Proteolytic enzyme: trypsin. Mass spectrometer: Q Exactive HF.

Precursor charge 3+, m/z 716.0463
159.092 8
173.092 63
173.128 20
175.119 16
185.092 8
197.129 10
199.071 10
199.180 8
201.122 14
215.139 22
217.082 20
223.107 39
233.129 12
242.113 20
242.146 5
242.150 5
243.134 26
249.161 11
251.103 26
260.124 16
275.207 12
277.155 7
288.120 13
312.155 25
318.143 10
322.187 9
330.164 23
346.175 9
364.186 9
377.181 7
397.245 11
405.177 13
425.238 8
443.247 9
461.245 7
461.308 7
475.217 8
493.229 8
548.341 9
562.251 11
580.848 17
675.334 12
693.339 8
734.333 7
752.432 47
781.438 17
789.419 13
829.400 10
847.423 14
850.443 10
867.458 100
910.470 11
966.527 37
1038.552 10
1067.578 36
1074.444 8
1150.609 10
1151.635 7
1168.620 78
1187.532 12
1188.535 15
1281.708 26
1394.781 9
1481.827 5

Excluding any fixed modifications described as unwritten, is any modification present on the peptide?
Yes. What should be reported: deamidation on N13.

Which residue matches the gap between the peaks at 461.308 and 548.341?
Gap of 87.033 observed, consistent with residue mass 87.032 for serine (S).

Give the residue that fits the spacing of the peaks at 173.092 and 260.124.
It works out to 87.032, which fits serine (S) (residue mass 87.032).

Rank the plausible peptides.
  TASYIESLITTVN(deam)GFSSVKK, probability 0.99

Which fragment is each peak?
y8+ (867.458), y11+ (1168.620), b2+ (173.092), y7+ (752.432), internal-SY-CO (223.107), y9+ (966.527), y10+ (1067.578), internal-IE (243.134), internal-SY (251.103), y12+ (1281.708), internal-IES-H2O (312.155), internal-IES (330.164), internal-IT (215.139), internal-ES (217.082), b3-H2O+ (242.113), internal-SL-CO (173.128), b3+ (260.124), b8-H2O+ (847.423), internal-SL (201.122), b4-H2O+ (405.177), y2+ (275.207), internal-YI-CO (249.161), y11-H2O+ (1150.609), internal-IT-H2O (197.129), internal-ES-H2O (199.071), y13+ (1394.781), internal-SYI (364.186), internal-IESL (443.247), y5+ (548.341), internal-SYI-H2O (346.175), internal-SYIE (493.229), b7-H2O+ (734.333), internal-YI (277.155), y4+ (461.308), y14+ (1481.827)

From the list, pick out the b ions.
b2 and b3.

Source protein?
Fibrinogen C-terminal domain-containing protein (DPMN_084409, A0A9D3YBR1), residues 103 to 122.